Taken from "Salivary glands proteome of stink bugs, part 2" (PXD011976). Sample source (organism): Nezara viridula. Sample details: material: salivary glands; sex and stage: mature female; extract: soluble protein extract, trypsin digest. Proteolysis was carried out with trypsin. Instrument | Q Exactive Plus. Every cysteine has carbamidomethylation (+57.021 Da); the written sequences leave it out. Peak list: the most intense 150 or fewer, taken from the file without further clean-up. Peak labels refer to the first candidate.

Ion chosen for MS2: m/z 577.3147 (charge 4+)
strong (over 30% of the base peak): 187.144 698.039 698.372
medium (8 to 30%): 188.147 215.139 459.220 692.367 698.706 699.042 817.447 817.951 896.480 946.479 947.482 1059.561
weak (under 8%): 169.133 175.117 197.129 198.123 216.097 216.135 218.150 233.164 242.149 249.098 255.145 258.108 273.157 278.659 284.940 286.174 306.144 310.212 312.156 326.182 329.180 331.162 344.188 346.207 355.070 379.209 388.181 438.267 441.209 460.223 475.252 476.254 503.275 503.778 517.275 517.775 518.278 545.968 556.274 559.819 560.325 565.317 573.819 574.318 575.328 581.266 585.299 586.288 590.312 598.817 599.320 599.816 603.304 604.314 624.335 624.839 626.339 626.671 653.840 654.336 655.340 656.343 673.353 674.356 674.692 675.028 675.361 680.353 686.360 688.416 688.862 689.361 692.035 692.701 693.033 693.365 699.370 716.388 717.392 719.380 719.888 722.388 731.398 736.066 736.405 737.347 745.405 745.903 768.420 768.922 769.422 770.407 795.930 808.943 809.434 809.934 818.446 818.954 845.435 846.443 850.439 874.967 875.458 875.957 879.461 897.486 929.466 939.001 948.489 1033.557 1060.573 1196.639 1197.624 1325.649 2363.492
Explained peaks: 187.14 -> a2 | 188.15 -> a2 iso1 | 197.13 -> b2-18 | 198.12 -> int SK-18 | 215.14 -> b2 | 216.10 -> int AGS | 216.14 -> int SK | 218.15 -> y2 | 242.15 -> int LQ | 255.15 -> int GSK-18 | 258.11 -> int QE | 273.16 -> int GSK | 286.17 -> b3 | 310.21 -> int PVL | 312.16 -> int DPV | 329.18 -> y3-17 | 331.16 -> int SKD | 346.21 -> y3 | 379.21 -> int LQH | 388.18 -> int GSKD | 438.27 -> int PVLQ | 475.25 -> y4 | 476.25 -> y4 iso1 | 575.33 -> int PVLQH | 585.30 -> y5-18 | 586.29 -> y5-17 | 590.31 -> y10-17^2 | 598.82 -> y10^2 | 599.32 -> y10^2 iso1 | 599.82 -> y10^2 iso2 | 603.30 -> y5 | 624.34 -> b12^2 | 624.84 -> b12^2 iso1 | 626.34 -> y16^3 | 626.67 -> y16^3 iso1 | 653.84 -> y11-18^2 | 654.34 -> y11-17^2 | 655.34 -> b7-18 | 656.34 -> b7-18 iso1 | 673.35 -> b7 | 674.36 -> y18^3 | 674.69 -> y18^3 iso1 | 675.03 -> y18^3 iso2 | 675.36 -> y18^3 iso3 | 688.42 -> int PVLQHL | 698.04 -> y19^3 | 698.37 -> y19^3 iso1 | 698.71 -> y19^3 iso2 | 699.04 -> y19^3 iso3 | 716.39 -> y6 | 717.39 -> y6 iso1 | 719.38 -> y12^2 | 719.89 -> y12^2 iso1 | 722.39 -> b14-18^2 | 731.40 -> b14^2 | 770.41 -> b8 | 795.93 -> b15^2 | 808.94 -> y14-17^2 | 817.45 -> y14^2 | 817.95 -> y14^2 iso1 | 818.45 -> y14^2 iso2 | 818.95 -> y14^2 iso3 | 845.44 -> y7 | 846.44 -> y7 iso1 | 874.97 -> y15^2 | 929.47 -> y8-17 | 939.00 -> y16^2 | 946.48 -> y8 | 947.48 -> y8 iso1 | 948.49 -> y8 iso2 | 1059.56 -> y9 | 1060.57 -> y9 iso1 | 1196.64 -> y10
Shortlist:
* TIAGSKDPVLQHLTELQEQAK [secure]
PTMs: none | Elemental formula: C100H168N28O34 | Monoisotopic mass: 2305.2278 Da | Mass error: +0.8 ppm | Matched intensity: 75% | Cleavages seen: 16 of 20 | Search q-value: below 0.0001 | Source protein: Staphylococcal nuclease domain-containing protein 1 (NEZAVI_LOCUS5186, A0A9P0EE14) | Location: 135-155 | Taxon: Nezara viridula | Order taken from the database: T1-I2, G4-S5, L10-Q11, A20-K21